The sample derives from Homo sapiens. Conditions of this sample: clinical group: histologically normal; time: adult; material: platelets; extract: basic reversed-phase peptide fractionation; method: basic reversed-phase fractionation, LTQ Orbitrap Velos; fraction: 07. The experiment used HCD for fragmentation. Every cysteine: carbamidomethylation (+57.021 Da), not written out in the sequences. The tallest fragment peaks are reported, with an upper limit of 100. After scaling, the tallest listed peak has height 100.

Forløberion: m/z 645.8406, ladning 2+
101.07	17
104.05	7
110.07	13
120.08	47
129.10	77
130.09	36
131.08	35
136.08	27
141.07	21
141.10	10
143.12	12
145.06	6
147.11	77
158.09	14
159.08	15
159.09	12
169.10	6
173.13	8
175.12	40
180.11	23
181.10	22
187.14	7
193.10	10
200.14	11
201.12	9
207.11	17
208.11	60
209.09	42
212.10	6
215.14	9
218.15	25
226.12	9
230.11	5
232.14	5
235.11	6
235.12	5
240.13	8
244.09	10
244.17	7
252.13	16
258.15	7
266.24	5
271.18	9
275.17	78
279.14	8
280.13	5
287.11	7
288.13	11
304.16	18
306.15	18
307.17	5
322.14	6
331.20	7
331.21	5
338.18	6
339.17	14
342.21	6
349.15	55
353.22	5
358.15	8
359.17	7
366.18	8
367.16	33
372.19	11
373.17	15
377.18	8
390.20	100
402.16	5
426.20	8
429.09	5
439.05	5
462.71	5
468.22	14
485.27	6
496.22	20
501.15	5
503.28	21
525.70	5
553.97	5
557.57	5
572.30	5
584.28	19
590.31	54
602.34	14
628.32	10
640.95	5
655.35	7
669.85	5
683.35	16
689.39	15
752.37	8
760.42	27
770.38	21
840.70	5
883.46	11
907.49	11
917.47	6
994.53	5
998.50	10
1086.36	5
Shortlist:
1. QPASFAVSLN(deam)GAK (0.99)
Modified residues: deamidation on N10 | Theoretical neutral mass: 1289.6616 Da | Mass error: +3.9 ppm | Share of listed intensity explained: 64% | Bond coverage: 10 of 12 | Protein: Filamin-A (FLNA, P21333) | Observed mass: 1289.667 Da
Identified fragments: 101.07 (a1), 120.08 (Imm-F), 129.10 (y1-H2O), 130.09 (y1-NH3), 131.08 (AS-CO internal), 141.07 (AS-H2O internal), 141.10 (PA-CO internal), 147.11 (y1), 159.08 (AS internal), 169.10 (PA internal), 200.14 (y2-H2O), 201.12 (y2-NH3), 207.11 (SF-CO internal), 208.11 (b2-H2O), 209.09 (b2-NH3), 218.15 (y2), 226.12 (b2), 235.11 (SF internal), 244.09 (N(deam)GA internal), 258.15 (y3-NH3), 275.17 (y3), 279.14 (b3-H2O), 280.13 (b3-NH3), 288.13 (ASF-H2O internal), 306.15 (ASF internal), 366.18 (b4-H2O), 367.16 (b4-NH3), 372.19 (y4-H2O), 373.17 (y4-NH3), 377.18 (ASFA internal), 390.20 (y4), 503.28 (y5), 572.30 (y6-H2O), 584.28 (b6-H2O), 590.31 (y6), 683.35 (b7-H2O), 689.39 (y7), 760.42 (y8), 770.38 (b8-H2O), 883.46 (b9-H2O), 907.49 (y9), 998.50 (b10-H2O)